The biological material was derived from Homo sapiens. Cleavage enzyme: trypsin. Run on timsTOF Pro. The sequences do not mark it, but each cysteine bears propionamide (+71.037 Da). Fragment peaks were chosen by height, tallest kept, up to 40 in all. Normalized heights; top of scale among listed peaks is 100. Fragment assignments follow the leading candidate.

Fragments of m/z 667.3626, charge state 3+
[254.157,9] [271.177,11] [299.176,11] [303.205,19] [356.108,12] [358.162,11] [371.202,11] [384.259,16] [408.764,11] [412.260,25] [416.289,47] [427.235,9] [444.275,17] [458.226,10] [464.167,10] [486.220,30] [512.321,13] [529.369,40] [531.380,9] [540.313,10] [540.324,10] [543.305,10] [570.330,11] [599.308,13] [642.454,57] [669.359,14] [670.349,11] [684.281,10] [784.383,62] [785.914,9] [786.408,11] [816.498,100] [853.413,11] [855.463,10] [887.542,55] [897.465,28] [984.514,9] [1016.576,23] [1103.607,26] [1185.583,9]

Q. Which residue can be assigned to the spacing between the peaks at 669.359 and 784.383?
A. It works out to 115.024, which fits aspartate (D) (residue mass 115.027).

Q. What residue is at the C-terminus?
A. K, lysine.

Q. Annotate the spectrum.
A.
271.177	a4
299.176	b4
303.205	y3
358.162	internal EDI
384.259	a5
412.260	b5
416.289	y4
444.275	y8++
486.220	internal LQED
512.321	a6
529.369	y5
540.313	b6
543.305	y10-H2O++
642.454	y6
669.359	b7
784.383	b8
785.914	y14-H2O++
786.408	y14-NH3++
816.498	y7
887.542	y8
897.465	b9
984.514	b10
1016.576	y9
1103.607	y10

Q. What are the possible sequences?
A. AGGILQEDISEACLILGVK - secure, 99%

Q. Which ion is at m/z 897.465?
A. What appears at m/z 897.465 is b9, namely the first 9 residues (AGGILQEDI), charge 1+.

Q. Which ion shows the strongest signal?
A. Identity of m/z 816.498: y7 - the last 7 residues (CLILGVK), charge 1+.